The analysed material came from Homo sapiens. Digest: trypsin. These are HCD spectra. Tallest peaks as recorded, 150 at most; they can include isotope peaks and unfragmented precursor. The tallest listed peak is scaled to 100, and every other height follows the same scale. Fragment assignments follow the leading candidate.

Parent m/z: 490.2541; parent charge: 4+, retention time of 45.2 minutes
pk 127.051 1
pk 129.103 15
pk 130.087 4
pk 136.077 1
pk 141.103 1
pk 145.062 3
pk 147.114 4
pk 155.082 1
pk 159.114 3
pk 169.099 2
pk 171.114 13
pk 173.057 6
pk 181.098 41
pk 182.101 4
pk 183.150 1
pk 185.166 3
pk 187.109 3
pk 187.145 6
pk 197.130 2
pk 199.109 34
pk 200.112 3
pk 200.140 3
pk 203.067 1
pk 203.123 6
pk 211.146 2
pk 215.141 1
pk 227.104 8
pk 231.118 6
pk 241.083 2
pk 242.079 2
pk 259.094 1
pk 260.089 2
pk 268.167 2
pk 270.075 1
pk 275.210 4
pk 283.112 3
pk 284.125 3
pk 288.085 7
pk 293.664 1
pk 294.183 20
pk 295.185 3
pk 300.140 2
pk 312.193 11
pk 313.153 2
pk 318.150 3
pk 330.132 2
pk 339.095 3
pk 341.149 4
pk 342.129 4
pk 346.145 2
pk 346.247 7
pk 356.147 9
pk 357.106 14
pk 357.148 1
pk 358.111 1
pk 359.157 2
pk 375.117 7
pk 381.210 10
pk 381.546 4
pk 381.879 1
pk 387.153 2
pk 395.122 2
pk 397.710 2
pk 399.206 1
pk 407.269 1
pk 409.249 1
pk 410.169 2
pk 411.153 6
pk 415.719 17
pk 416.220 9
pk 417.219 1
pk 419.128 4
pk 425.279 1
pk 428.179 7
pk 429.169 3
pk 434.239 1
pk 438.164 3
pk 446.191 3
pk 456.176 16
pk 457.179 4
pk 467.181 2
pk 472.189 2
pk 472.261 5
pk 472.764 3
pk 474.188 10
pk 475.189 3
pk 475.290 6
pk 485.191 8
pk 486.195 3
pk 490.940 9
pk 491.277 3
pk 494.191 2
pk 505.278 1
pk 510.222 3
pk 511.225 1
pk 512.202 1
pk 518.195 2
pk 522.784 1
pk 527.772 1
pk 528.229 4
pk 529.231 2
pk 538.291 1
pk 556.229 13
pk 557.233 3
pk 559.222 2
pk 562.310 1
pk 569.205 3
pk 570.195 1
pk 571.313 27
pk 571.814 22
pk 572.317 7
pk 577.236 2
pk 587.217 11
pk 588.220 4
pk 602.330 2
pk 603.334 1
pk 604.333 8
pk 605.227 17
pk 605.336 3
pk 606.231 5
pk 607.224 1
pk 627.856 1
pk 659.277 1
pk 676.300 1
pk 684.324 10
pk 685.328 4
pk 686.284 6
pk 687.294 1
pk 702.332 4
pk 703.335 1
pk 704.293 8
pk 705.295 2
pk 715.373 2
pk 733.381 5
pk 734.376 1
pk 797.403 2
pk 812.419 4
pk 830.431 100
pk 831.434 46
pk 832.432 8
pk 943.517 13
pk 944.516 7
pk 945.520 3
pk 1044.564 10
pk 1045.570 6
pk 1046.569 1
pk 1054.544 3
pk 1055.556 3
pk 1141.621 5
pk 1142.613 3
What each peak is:
  129.103 y1-H2O
  130.087 y1-NH3
  145.062 a2
  147.114 y1
  159.114 internal SV-CO
  169.099 internal SV-H2O
  171.114 internal PT-CO
  173.057 b2
  181.098 internal PT-H2O
  182.101 internal PT-H2O+i
  183.150 internal LP-CO
  187.109 internal SV
  187.145 internal TI-CO
  197.130 internal TI-H2O
  199.109 internal PT
  200.112 internal PT+i
  200.140 internal AK
  203.067 internal DS
  203.123 internal VM-CO
  211.146 internal LP
  215.141 internal TI
  227.104 internal PE
  231.118 internal VM
  241.083 internal EE-H2O
  259.094 internal EE
  260.089 a3
  270.075 b3-H2O
  275.210 y2
  288.085 b3
  293.664 y5-H2O^2
  294.183 internal LPT-H2O
  295.185 internal LPT-H2O+i
  300.140 internal SVM-H2O
  312.193 internal LPT
  318.150 internal SVM
  330.132 internal EEA
  346.247 y3
  356.147 internal PEE
  357.106 b4-H2O
  357.148 internal PEE+i
  358.111 b4-H2O+i
  359.157 internal GDSV
  375.117 b4
  381.210 y10^3
  381.546 y10^3+i
  381.879 y10^3+2i
  409.249 internal PTIP
  415.719 y7^2
  416.220 y7^2+i
  417.219 internal SVMV
  425.279 internal LPTI
  446.191 a5
  456.176 b5-H2O
  457.179 b5-H2O+i
  472.261 y8^2
  472.764 y8^2+i
  474.188 b5
  475.189 b5+i
  475.290 y4
  485.191 internal PEEE
  486.195 internal PEEE+i
  522.784 y9^2
  538.291 internal PTIPE
  556.229 internal PEEEA
  557.233 internal PEEEA+i
  562.310 y10-H2O^2
  571.313 y10^2
  571.814 y10^2+i
  572.317 y10^2+2i
  577.236 a6
  587.217 b6-H2O
  588.220 b6-H2O+i
  604.333 y5
  605.227 b6
  605.336 y5+i
  606.231 b6+i
  627.856 y11^2
  676.300 a7
  684.324 internal PEEEAK
  685.328 internal PEEEAK+i
  686.284 b7-H2O
  704.293 b7
  705.295 b7+i
  715.373 y6-H2O
  733.381 y6
  812.419 y7-H2O
  830.431 y7
  831.434 y7+i
  832.432 y7+2i
  943.517 y8
  944.516 y8+i
  945.520 y8+2i
  1044.564 y9
  1045.570 y9+i
  1046.569 y9+2i
  1141.621 y10
Sequences that fit:
1. DGDSVMVLPTIPEEEAKK [high, 99%]
Molecular formula: C84H140N20O31S
Calculated monoisotopic mass: 1956.9714 Da
Matched intensity: 85%
Bonds covered: 16 of 17
Order not shown by the fragments: D1-G2